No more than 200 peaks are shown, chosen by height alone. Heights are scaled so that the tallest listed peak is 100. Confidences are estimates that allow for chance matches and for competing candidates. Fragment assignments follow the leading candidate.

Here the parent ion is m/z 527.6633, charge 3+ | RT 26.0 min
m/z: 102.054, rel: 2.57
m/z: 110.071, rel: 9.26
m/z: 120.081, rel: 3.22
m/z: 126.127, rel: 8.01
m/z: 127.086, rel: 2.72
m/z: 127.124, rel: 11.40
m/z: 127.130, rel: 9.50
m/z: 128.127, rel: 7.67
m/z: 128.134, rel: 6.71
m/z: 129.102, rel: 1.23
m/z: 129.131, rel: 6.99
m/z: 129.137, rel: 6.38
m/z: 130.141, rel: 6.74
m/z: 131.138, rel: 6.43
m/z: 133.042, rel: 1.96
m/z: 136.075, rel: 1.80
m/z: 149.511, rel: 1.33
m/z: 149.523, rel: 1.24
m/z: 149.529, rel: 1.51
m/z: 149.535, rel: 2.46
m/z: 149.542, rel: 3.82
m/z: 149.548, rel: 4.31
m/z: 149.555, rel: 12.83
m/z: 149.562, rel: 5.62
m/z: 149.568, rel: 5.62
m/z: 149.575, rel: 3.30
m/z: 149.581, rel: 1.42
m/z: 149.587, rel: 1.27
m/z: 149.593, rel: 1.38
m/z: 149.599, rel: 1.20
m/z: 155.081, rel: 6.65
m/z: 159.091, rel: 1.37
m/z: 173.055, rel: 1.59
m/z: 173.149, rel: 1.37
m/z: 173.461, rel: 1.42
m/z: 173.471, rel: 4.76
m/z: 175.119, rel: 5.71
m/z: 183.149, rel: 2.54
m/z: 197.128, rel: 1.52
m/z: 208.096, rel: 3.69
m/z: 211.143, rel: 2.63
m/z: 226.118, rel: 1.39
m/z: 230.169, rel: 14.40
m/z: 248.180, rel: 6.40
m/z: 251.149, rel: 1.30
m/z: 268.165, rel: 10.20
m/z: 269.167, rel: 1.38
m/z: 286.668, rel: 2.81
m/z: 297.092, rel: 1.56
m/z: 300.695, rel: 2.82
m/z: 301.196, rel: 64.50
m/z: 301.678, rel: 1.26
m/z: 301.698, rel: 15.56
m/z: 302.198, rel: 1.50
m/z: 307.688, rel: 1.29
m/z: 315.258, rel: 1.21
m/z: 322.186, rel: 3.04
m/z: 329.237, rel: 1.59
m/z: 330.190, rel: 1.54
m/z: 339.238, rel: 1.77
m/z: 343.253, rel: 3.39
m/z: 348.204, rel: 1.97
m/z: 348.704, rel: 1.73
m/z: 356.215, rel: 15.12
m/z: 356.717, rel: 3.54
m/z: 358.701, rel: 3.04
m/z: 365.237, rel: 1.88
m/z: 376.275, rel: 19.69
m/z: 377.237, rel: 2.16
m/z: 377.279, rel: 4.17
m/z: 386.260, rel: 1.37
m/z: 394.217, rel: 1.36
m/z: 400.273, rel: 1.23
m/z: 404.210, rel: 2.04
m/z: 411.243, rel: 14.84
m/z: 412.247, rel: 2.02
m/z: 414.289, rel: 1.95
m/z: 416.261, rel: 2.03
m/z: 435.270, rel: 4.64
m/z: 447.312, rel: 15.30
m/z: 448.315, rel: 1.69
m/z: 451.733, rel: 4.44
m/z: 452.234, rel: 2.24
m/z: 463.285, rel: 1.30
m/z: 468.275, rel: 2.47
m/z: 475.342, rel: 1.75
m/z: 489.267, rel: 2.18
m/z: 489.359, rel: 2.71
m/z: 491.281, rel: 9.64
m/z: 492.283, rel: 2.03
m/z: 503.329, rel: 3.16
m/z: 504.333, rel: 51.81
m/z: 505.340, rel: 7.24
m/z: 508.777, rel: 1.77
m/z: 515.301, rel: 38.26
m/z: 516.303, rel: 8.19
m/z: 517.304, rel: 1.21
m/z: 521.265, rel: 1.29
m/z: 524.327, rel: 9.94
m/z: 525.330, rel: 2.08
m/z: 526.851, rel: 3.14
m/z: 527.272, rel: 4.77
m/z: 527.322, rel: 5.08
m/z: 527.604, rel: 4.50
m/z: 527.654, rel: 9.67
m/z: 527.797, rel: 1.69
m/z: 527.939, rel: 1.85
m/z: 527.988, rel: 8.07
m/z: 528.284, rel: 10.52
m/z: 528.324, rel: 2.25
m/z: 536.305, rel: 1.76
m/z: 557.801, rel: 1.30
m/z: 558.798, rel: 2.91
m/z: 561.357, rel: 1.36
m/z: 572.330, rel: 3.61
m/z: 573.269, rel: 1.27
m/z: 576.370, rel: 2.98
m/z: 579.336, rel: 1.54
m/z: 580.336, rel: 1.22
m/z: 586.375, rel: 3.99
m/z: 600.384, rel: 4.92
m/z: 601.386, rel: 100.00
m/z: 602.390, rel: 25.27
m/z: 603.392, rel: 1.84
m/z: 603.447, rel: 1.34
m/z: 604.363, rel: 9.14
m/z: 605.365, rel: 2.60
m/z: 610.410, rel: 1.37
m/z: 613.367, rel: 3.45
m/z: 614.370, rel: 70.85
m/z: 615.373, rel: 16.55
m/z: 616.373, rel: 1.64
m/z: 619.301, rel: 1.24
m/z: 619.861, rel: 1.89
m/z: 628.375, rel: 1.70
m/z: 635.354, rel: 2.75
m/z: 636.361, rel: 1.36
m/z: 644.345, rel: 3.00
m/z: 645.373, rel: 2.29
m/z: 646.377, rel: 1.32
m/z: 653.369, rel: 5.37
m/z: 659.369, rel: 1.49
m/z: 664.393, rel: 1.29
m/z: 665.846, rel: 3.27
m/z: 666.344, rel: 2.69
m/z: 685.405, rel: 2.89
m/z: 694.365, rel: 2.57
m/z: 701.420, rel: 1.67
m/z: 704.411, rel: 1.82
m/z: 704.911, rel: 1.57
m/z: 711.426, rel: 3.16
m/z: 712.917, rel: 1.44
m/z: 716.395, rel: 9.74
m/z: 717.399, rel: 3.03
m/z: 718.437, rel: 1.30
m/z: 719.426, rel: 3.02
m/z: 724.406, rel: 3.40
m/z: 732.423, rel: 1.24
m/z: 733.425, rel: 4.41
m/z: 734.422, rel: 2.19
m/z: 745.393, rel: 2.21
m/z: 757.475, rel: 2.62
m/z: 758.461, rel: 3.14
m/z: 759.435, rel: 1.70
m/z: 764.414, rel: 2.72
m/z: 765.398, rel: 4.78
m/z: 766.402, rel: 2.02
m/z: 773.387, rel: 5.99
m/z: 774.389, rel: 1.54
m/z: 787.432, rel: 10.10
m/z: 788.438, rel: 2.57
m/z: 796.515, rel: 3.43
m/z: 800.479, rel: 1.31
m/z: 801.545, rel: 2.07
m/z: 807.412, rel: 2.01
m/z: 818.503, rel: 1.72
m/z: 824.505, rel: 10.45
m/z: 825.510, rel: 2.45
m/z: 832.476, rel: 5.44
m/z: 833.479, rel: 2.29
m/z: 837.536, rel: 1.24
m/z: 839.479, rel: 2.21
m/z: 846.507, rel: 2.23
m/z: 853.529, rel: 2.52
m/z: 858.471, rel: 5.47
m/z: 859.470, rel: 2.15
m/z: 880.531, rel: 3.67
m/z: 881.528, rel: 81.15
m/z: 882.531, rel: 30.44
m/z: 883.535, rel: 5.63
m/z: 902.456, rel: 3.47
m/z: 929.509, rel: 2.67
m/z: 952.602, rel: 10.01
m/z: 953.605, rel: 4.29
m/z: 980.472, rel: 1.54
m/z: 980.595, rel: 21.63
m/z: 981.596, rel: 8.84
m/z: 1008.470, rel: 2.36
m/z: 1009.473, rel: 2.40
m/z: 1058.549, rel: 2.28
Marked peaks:
* 376.275 = y1
* 447.312 = y2
* 504.333 = y3
* 601.386 = y4
* 301.196 = y4++
* 757.475 = y6
* 619.861 = y11++
* 343.253 = b1
* 400.273 = b2
* 515.301 = b3
* 614.370 = b4
* 711.426 = b5
* 824.505 = b6
* 881.528 = b7
* 980.595 = b8
* 853.529 = y7-NH3
* 315.258 = a1
* 586.375 = a4
* 796.515 = a6
* 952.602 = a8
* 127.086 = internal-PG-CO
* 155.081 = internal-PG
* 173.055 = internal-GD
* 183.149 = internal-PL-CO
* 197.128 = internal-VP
* 211.143 = internal-PL
* 226.118 = internal-PGA
* 268.165 = internal-PLG
* 230.169 = cleaved tag
* 126.127 = reporter
* 127.124 = reporter
* 127.130 = reporter
* 128.127 = reporter
* 128.134 = reporter
* 129.131 = reporter
* 129.137 = reporter
* 130.141 = reporter
* 131.138 = reporter
* 269.167 = internal-PLG iso1
* 301.698 = y4++ iso1
* 302.198 = y4++ iso2
* 377.279 = y1 iso1
* 448.315 = y2 iso1
* 505.340 = y3 iso1
* 516.303 = b3 iso1
* 517.304 = b3 iso2
* 602.390 = y4 iso1
* 603.392 = y4 iso2
* 615.373 = b4 iso1
* 616.373 = b4 iso2
* 825.510 = b6 iso1
* 882.531 = b7 iso1
* 883.535 = b7 iso2
* 953.605 = a8 iso1
* 981.596 = b8 iso1
Candidate: (tmt)-LGDVPLGVPGAK(tmt)
Estimated confidence: 0.99
Mods: a TMT 6/10/11-plex tag on the N-terminus and a TMT 6/10/11-plex tag on K12
Chemical formula: C67[13C]8H127N15[15N]2O19
Theoretical neutral mass: 1579.9703 Da
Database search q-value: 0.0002
Protein: RNA helicase (CTHT_0009560, G0S0C8)
Order not shown by the fragments: none

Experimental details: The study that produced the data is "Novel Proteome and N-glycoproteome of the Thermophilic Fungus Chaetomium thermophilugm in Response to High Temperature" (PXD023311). The sample comes from Thermochaetoides thermophila. Recorded for this sample: strain: CGMCC 3.17990; material: mycelium; medium: CCM medium; time: 3 days growth; temperature: 30, 50 and 55 °C mixed in one TMT set; fraction: 15. Proteins were cut into peptides with trypsin. Data were collected with HCD fragmentation on Q Exactive Plus.